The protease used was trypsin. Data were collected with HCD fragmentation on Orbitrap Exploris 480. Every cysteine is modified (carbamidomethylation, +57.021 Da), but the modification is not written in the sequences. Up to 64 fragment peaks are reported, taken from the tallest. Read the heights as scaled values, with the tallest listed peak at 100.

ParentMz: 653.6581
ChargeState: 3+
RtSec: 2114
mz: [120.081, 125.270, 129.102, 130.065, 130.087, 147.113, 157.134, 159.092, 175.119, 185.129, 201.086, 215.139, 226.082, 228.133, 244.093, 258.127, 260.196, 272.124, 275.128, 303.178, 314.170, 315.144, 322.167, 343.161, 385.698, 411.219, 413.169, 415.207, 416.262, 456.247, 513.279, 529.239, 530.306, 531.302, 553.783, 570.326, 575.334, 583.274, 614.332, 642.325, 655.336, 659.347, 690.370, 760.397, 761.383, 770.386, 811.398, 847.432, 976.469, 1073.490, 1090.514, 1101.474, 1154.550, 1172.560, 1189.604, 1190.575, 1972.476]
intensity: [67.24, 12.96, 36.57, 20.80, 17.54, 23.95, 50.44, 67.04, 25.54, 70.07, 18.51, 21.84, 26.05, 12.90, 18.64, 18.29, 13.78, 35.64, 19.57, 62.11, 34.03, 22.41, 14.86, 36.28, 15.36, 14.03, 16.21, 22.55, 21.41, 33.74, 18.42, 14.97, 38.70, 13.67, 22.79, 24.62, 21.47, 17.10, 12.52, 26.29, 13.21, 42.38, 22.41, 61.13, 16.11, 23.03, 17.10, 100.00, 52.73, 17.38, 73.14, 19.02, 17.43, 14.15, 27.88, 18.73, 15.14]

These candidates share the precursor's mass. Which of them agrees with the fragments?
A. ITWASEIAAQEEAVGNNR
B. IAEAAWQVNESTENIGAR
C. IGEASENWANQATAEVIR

Answer: B
b and y ions matched in the spectrum: 2 for A, 14 for B and 1 for C.

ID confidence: very strong
Ions assigned: a2 at 157.134; imm(W) at 159.092; y1 at 175.119; b2 at 185.129; internal-AE at 201.086; internal-NE-H2O at 226.082; internal-QV at 228.133; internal-NE at 244.093; internal-AW at 258.127; internal-AEA at 272.124; y3 at 303.178; b3 at 314.170; internal-WQ at 315.144; internal-VNE at 343.161; y4 at 416.262; b5 at 456.247; y5-NH3 at 513.279; y5 at 530.306; a6 at 614.332; b6 at 642.325; y6 at 659.347; y7 at 760.397; b7 at 770.386; y8 at 847.432; y9 at 976.469; y10-NH3 at 1073.490; y10 at 1090.514; y11-NH3 at 1172.560